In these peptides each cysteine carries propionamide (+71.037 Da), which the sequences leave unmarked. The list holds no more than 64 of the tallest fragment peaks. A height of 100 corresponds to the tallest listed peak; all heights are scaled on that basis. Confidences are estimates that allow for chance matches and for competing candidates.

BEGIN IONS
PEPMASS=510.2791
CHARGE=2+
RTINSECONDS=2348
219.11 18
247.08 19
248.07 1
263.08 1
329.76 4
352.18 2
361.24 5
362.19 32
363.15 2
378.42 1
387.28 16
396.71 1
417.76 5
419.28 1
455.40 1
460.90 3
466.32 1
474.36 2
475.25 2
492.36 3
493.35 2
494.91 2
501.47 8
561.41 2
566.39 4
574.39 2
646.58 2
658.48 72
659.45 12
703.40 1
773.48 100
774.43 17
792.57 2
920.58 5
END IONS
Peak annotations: 219.11 [a2]; 247.08 [b2]; 329.76 [y6^2]; 361.24 [y3]; 362.19 [b3]; 363.15 [b3 isotope]; 387.28 [y7^2]; 460.90 [y8^2]; 501.47 [precursor-H2O^2]; 561.41 [y5]; 658.48 [y6]; 773.48 [y7]; 774.43 [y7 isotope]; 920.58 [y8]
Peptide: VFDPSLSVR
P(correct): 99%
Competing matches: none in contention
PTMs: none
Molecular formula: C46H74N12O14
Monoisotopic mass: 1018.5447 Da
Explained intensity: 87%
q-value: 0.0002
Neutral mass: 1018.544 Da

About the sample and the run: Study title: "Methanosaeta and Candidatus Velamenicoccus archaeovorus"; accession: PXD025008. Conditions of this sample: run type: fraction series; organism: Methanosaeta and Candidatus Velamenicoccus archaeovorus (enrichment culture); material: cells; medium: methanogenic medium with limonene as carbon source; extract: 10 000 S pellet (10kS cells); fraction: gel slice 02. The proteins were cleaved with trypsin. MS/MS on LTQ Orbitrap Velos, fragmentation by CID. Expect fragment mass errors of up to 0.5 m/z.